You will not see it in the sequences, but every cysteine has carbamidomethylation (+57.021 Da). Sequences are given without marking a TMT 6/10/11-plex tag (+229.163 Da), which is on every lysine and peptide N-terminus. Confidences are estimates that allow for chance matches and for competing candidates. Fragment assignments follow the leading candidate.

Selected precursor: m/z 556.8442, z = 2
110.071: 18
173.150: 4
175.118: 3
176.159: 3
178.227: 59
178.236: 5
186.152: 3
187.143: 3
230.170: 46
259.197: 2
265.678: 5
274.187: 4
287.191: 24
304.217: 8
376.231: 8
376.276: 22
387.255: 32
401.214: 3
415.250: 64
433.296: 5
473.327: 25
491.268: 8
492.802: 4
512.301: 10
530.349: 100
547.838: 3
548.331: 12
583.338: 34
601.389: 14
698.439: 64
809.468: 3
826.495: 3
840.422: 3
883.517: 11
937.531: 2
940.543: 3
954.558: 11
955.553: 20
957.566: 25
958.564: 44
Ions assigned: {"cleaved tag": 230.170, "a_1": 259.197, "b_1": 287.191, "y_1": 376.276, "a_2": 387.255, "b_2": 415.250, "y_2": 433.296, "b_3": 512.301, "y_3": 530.349, "parent-H2O^2": 547.838, "parent-NH3^2": 548.331, "b_4": 583.338, "y_4": 601.389, "y_5": 698.439, "y_6-NH3": 809.468, "y_6": 826.495}
Proposed peptide: GQPAPGK
Certainty: high, 99%
Precursor error: -1.5 ppm
Bond coverage: 6 of 6
Organism: Rattus norvegicus
Measured neutral mass: 1111.674 Da

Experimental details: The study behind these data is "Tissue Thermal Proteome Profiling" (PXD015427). The sample analysed here came from Rattus norvegicus. Enzyme used for proteolysis: trypsin. MS/MS on Q Exactive, fragmentation by HCD.